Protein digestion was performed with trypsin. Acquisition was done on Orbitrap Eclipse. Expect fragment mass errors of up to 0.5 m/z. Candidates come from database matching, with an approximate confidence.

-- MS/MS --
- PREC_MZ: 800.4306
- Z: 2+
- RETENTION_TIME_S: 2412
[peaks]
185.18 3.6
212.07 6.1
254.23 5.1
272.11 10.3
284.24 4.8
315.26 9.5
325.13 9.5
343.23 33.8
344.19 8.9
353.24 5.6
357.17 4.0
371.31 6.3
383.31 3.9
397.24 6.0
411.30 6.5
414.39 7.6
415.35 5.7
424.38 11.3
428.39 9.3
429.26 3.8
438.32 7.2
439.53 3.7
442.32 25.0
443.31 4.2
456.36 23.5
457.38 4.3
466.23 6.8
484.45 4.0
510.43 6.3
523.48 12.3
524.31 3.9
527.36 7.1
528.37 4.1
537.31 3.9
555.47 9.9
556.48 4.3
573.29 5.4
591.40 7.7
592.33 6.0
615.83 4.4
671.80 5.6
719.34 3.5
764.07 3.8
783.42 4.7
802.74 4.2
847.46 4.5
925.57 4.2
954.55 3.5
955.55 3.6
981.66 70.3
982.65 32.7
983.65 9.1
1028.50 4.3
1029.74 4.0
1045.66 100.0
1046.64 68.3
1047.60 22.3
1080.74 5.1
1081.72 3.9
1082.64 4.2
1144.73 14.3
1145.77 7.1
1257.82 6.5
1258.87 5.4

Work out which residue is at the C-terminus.
Arginine (R)

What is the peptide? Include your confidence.
IASALVPTQQPAM(ox)TR
ID confidence: 0.99

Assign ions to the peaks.
185.18 b2
254.23 b3-H2O
272.11 b3
315.26 a4
343.23 b4
424.38 y7++
428.39 a5
438.32 b5-H2O
456.36 b5
457.38 b5 iso1
523.48 y9++
527.36 a6
555.47 b6
556.48 b6 iso1
591.40 y5
719.34 y6
847.46 y7
981.66 a10
1028.50 y9-NH3
1045.66 y9
1046.64 y9 iso1
1144.73 y10
1145.77 y10 iso1
1257.82 y11
1258.87 y11 iso1

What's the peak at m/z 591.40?
What appears at m/z 591.40 is y5, namely the last 5 residues (PAMTR), charge 1+.

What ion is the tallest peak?
It is y9 at m/z 1045.66: the last 9 residues (PTQQPAMTR), charge 1+.

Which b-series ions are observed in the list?
b2, b3, b4, b5 and b6.

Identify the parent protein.
ATP synthase F0 subunit 9, putative (TGME49_249720, A0A125YJV3), residues 68 to 82.